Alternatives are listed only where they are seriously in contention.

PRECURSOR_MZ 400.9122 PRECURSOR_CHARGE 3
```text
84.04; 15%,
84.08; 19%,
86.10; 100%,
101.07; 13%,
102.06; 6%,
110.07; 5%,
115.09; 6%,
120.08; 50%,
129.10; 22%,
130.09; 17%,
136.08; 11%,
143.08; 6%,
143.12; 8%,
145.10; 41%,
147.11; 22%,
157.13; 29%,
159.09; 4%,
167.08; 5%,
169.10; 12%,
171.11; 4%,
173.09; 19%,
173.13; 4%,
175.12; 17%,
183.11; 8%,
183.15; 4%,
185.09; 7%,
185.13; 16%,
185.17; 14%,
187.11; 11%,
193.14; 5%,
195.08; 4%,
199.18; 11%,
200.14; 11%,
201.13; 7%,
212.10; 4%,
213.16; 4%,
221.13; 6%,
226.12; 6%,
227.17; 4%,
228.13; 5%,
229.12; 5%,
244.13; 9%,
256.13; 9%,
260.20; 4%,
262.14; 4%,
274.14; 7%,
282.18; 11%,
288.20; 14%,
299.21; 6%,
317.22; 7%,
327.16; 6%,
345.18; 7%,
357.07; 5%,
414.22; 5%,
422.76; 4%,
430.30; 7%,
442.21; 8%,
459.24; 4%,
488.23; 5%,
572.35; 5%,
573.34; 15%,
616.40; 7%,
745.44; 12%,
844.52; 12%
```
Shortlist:
1. TAALVEK[Carboxymethyl]LGIK (likely)
Peak identities:
```text
84.04; 15% "imm(E-H2O)",
84.08; 19% "imm(K-NH3)",
86.10; 100% "imm(L/I)",
101.07; 13% "?",
102.06; 6% "imm(E)",
110.07; 5% "?",
115.09; 6% "?",
120.08; 50% "?",
129.10; 22% "y1-H2O",
130.09; 17% "y1-NH3",
136.08; 11% "?",
143.08; 6% "?",
143.12; 8% "?",
145.10; 41% "a2",
147.11; 22% "y1",
157.13; 29% "?",
159.09; 4% "?",
167.08; 5% "?",
169.10; 12% "?",
171.11; 4% "?",
173.09; 19% "b2",
173.13; 4% "?",
175.12; 17% "?",
183.11; 8% "?",
183.15; 4% "?",
185.09; 7% "?",
185.13; 16% "?",
185.17; 14% "?",
187.11; 11% "?",
193.14; 5% "?",
195.08; 4% "?",
199.18; 11% "?",
200.14; 11% "?",
201.13; 7% "?",
212.10; 4% "?",
213.16; 4% "?",
221.13; 6% "?",
226.12; 6% "b3-H2O",
227.17; 4% "?",
228.13; 5% "?",
229.12; 5% "?",
244.13; 9% "b3",
256.13; 9% "?",
260.20; 4% "y2",
262.14; 4% "?",
274.14; 7% "?",
282.18; 11% "?",
288.20; 14% "?",
299.21; 6% "y3-H2O",
317.22; 7% "y3",
327.16; 6% "?",
345.18; 7% "?",
357.07; 5% "?",
414.22; 5% "?",
422.76; 4% "y7++",
430.30; 7% "?",
442.21; 8% "?",
459.24; 4% "?",
488.23; 5% "?",
572.35; 5% "?",
573.34; 15% "?",
616.40; 7% "y5",
745.44; 12% "y6",
844.52; 12% "y7"
```

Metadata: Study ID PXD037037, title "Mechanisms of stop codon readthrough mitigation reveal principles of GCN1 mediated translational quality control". Species in the dataset: Caenorhabditis elegans and Homo sapiens. The proteins underwent trypsin digestion. The mass spectrometer used was Q Exactive HF, with HCD as the fragmentation method.